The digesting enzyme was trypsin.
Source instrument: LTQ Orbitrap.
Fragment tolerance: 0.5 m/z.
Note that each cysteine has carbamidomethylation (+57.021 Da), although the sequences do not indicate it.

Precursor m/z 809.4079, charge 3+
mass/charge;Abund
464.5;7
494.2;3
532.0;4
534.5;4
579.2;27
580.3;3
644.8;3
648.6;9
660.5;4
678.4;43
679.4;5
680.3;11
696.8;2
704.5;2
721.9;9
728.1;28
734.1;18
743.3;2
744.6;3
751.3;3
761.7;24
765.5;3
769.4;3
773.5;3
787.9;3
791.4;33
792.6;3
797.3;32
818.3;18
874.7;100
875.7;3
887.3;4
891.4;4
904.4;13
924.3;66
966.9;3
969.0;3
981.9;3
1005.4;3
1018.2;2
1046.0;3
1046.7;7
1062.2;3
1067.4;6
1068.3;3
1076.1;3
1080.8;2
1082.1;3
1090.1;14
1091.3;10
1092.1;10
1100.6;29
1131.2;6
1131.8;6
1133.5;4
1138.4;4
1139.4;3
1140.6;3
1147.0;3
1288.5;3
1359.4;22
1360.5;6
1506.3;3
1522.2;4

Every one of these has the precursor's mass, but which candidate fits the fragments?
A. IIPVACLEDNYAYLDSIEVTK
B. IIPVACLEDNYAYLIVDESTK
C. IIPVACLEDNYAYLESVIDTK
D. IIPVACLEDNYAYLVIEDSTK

Choose B, IIPVACLEDNYAYLIVDESTK. In terms of matched b and y ions, the counts are 12 for A, 15 for B, 12 for C and 13 for D.

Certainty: almost certain
Labelled peaks: 874.7 is b15 2+, 924.3 is b16 2+, 678.4 is y6, 791.4 is y7, 1100.6 is y19 2+, 579.2 is y5, 761.7 is b13 2+, 1359.4 is b12, 818.3 is b14 2+, 1090.1 is b19 2+, 904.4 is y8, 680.3 is b12 2+, 1046.7 is b18 2+, 1067.4 is y9, 1360.5 is b12 isotope, 679.4 is y6 isotope, 580.3 is y5 isotope, 1288.5 is b11, 981.9 is b17 2+, 644.8 is b11 2+, 966.9 is y16 2+, 494.2 is b5, 1068.3 is y9 isotope